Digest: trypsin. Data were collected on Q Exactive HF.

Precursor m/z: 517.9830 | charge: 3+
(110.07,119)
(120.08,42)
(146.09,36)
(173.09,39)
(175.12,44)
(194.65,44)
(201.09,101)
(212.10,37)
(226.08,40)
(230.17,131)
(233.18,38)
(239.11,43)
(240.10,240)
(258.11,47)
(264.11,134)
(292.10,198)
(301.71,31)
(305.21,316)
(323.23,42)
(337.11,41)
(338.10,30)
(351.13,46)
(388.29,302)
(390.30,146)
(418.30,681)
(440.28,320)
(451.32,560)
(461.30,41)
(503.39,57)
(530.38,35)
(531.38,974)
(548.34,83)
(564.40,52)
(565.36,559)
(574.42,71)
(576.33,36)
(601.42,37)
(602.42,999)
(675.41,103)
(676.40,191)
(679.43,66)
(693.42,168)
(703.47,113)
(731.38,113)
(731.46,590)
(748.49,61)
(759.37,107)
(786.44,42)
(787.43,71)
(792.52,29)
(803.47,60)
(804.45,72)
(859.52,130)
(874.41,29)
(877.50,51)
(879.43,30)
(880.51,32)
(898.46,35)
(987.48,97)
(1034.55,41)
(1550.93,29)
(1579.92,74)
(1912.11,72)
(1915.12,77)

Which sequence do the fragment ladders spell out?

The precursor appears at m/z 517.9830 with charge 3+; its neutral mass is 1550.927 Da.

y series, C-terminal residue first, counted from water plus a proton (19.018):
y1 451.32: +432.30 = K(+304.21)
y2 565.36: +114.04 = N
y3 693.42: +128.06 = Q
Going from the last y ion to the whole peptide (MH+): 858.51 = an unassigned stretch

b series read N-terminus first; origin at a proton (1.007):
b1 418.30: +417.29 = L/I with the terminal +304.21
b2 531.38: +113.08 = L/I
b3 602.42: +71.04 = A
b4 731.46: +129.04 = E
b5 859.52: +128.06 = Q
Subtract the last b ion from the whole peptide (MH+, less water): 674.40 = an unassigned stretch

Spectrum assigned to (+304.21)-LLAEQQNK(+304.21) (calc. 1550.928 Da). The masses do not tell L from I, so that choice is not read from the ladders.

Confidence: 99%
Fragment matches: int(AE-CO) = 173.09 | int(AE) = 201.09 | int(EQ-H2O) = 240.10 | int(EQ) = 258.11 | intact tag = 305.21 | a_1 = 390.30 | b_1 = 418.30 | y_1 = 451.32 | a_2 = 503.39 | b_2 = 531.38 | y_2-NH3 = 548.34 | y_2 = 565.36 | a_3 = 574.42 | b_3 = 602.42 | y_3-H2O = 675.41 | y_3-NH3 = 676.40 | y_3 = 693.42 | a_4 = 703.47 | b_4 = 731.46 | y_4-H2O = 803.47 | y_4-NH3 = 804.45 | b_5 = 859.52